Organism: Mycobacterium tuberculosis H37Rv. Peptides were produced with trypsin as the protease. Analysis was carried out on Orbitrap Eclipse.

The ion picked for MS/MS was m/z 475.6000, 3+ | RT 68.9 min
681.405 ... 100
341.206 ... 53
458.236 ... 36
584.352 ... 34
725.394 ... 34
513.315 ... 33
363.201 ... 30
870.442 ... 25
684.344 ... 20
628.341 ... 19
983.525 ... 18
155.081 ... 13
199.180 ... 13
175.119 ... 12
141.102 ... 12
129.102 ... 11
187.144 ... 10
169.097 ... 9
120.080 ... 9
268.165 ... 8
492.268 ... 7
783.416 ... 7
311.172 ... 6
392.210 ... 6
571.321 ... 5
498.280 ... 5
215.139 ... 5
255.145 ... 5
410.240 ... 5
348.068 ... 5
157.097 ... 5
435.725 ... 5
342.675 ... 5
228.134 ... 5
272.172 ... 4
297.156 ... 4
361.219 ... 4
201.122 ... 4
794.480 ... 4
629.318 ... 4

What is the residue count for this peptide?
Its length is 13 residues.

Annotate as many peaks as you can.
{"175.12": "y1 +R", "361.22": "y3 +SV", "498.28": "y4 +H", "684.34": "y6 +GE", "342.68": "y6 2+", "783.42": "y7 +V", "392.21": "y7 2+", "870.44": "y8 +S", "435.73": "y8 2+", "983.53": "y9 +L", "492.27": "y9 2+", "228.13": "b2 +IN", "311.17": "b3-H2O"}

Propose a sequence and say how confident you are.
INTILSVGEHSVR
Probability correct: 0.99
Further peaks fit a co-eluting peptide: LLPGLPADR, 2+, precursor 476.29. Ions: y4 458.24, y5 571.32, y6 628.34, y7 725.39